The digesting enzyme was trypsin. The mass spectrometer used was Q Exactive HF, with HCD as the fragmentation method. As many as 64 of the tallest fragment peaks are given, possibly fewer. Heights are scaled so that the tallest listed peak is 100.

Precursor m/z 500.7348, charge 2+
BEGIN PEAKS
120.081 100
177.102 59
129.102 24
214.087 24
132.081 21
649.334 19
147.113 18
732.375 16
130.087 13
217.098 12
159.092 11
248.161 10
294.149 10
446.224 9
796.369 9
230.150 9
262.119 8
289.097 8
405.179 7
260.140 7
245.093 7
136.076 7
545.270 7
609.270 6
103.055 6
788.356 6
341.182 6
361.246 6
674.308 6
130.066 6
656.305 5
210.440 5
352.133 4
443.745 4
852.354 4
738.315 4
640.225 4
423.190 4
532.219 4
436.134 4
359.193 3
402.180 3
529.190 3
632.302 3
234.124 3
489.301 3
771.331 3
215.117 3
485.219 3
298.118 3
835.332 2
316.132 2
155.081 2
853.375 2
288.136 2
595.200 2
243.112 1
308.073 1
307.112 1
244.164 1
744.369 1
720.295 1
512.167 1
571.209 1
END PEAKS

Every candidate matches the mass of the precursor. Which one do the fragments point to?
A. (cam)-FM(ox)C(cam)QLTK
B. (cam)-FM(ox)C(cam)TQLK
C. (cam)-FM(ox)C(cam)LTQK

Choose A, (cam)-FM(ox)C(cam)QLTK.

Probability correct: 0.90
Assigned peaks: 147.113: y1, 248.161: y2, 361.246: y3, 489.301: y4, 649.334: y5, 796.369: y6, 352.133: b2, 512.167: b3, 640.225: b4, 129.102: y1-H2O, 130.087: y1-NH3, 230.150: y2-H2O, 632.302: y5-NH3, 732.375: y6-CH4SO, 288.136: b2-CH4SO, 177.102: a1, 289.097: int(C(cam)Q), 308.073: int(M(ox)C(cam)), 402.180: int(C(cam)QL), 436.134: int(M(ox)C(cam)Q), 120.081: F immonium